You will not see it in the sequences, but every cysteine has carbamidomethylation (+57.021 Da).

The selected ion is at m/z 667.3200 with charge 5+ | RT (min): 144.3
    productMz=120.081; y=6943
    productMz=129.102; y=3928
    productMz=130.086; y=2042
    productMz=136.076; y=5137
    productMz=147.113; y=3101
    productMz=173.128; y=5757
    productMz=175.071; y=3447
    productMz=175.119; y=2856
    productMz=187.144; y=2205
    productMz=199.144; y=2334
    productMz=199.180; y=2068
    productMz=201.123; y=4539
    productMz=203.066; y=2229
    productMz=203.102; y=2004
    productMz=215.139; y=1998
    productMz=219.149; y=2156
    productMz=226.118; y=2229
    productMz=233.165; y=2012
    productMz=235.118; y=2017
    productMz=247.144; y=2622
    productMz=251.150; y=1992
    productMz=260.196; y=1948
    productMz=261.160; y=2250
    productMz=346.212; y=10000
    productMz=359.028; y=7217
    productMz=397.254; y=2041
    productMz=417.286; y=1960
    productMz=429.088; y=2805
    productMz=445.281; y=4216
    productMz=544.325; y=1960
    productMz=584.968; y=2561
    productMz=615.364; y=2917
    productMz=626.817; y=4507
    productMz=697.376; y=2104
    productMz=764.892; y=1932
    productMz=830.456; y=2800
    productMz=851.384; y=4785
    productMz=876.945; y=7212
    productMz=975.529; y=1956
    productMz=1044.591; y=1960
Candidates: {"DSN[Deamidated]QTPHLLLTEDDPQSQHMTLSQAFHLK": 0.40, "DSNQ[Deamidated]TPHLLLTEDDPQSQHMTLSQAFHLK": 0.40, "DSNQTPHLLLTEDDPQSQHMTLSQAFHLK at M+1": 0.05}
From protein: Cytoskeleton-associated protein 2 (CKAP2, Q8WWK9) | Location: 123-151 | Organism: Homo sapiens | Measured neutral mass: 3331.564 Da
Peak labels under the best match:
    productMz=120.081; y=6943; assignment=immonium F
    productMz=129.102; y=3928; assignment=y1-18
    productMz=130.086; y=2042; assignment=y1-17
    productMz=136.076; y=5137; assignment=unassigned
    productMz=147.113; y=3101; assignment=y1
    productMz=173.128; y=5757; assignment=unassigned
    productMz=175.071; y=3447; assignment=a2
    productMz=175.119; y=2856; assignment=unassigned
    productMz=187.144; y=2205; assignment=unassigned
    productMz=199.144; y=2334; assignment=unassigned
    productMz=199.180; y=2068; assignment=unassigned
    productMz=201.123; y=4539; assignment=unassigned
    productMz=203.066; y=2229; assignment=b2
    productMz=203.102; y=2004; assignment=unassigned
    productMz=215.139; y=1998; assignment=unassigned
    productMz=219.149; y=2156; assignment=unassigned
    productMz=226.118; y=2229; assignment=unassigned
    productMz=233.165; y=2012; assignment=unassigned
    productMz=235.118; y=2017; assignment=unassigned
    productMz=247.144; y=2622; assignment=unassigned
    productMz=251.150; y=1992; assignment=unassigned
    productMz=260.196; y=1948; assignment=y2
    productMz=261.160; y=2250; assignment=unassigned
    productMz=346.212; y=10000; assignment=unassigned
    productMz=359.028; y=7217; assignment=unassigned
    productMz=397.254; y=2041; assignment=y3
    productMz=417.286; y=1960; assignment=unassigned
    productMz=429.088; y=2805; assignment=unassigned
    productMz=445.281; y=4216; assignment=unassigned
    productMz=544.325; y=1960; assignment=y4
    productMz=584.968; y=2561; assignment=y15^3
    productMz=615.364; y=2917; assignment=y5
    productMz=626.817; y=4507; assignment=unassigned
    productMz=697.376; y=2104; assignment=unassigned
    productMz=764.892; y=1932; assignment=unassigned
    productMz=830.456; y=2800; assignment=y7
    productMz=851.384; y=4785; assignment=unassigned
    productMz=876.945; y=7212; assignment=y15^2
    productMz=975.529; y=1956; assignment=unassigned
    productMz=1044.591; y=1960; assignment=y9

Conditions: This sample is of Homo sapiens origin. Sample details: run type: fraction series; strain: HEK293; material: cells; dose: 250 µg peptide; fraction: 04. For digestion, trypsin was used. The peptide ions were fragmented by HCD.